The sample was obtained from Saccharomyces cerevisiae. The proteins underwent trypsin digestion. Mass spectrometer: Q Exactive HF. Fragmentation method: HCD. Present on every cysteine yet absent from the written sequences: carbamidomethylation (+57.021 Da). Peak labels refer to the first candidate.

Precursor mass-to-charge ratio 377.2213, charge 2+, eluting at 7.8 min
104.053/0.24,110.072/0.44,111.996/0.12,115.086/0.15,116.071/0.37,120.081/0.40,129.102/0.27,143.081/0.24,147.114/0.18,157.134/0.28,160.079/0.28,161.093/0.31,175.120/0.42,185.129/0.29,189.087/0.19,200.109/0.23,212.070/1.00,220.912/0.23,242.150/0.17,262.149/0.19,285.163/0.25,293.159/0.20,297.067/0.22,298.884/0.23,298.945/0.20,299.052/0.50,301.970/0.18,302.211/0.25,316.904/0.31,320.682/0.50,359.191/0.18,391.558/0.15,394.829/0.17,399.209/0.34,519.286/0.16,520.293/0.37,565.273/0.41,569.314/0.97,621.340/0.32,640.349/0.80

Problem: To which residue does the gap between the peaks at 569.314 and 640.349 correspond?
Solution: A gap of 71.035 fits alanine (A), residue mass 71.037.

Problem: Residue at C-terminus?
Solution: Arginine, i.e. R.

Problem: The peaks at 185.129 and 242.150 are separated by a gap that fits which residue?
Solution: A gap of 57.021 fits glycine (G), residue mass 57.021.

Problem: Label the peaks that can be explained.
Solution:
175.12	y1 +R
262.15	y2 +S
399.21	y3 +H
569.31	y5 +GI
285.16	y5++
640.35	y6 +A
320.68	y6++
185.13	b2 +IA
242.15	b3 +G
157.13	a2
110.07	immonium H

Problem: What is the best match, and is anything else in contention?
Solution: IAGIHSR, high

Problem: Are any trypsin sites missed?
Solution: The peptide contains none.

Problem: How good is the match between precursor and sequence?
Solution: Calculated m/z: 377.2219; error: -1.7 ppm.

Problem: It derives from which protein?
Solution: Elongation factor 3A (YEF3, P16521), residues 797 to 803 (other genes whose proteins hold it: 1).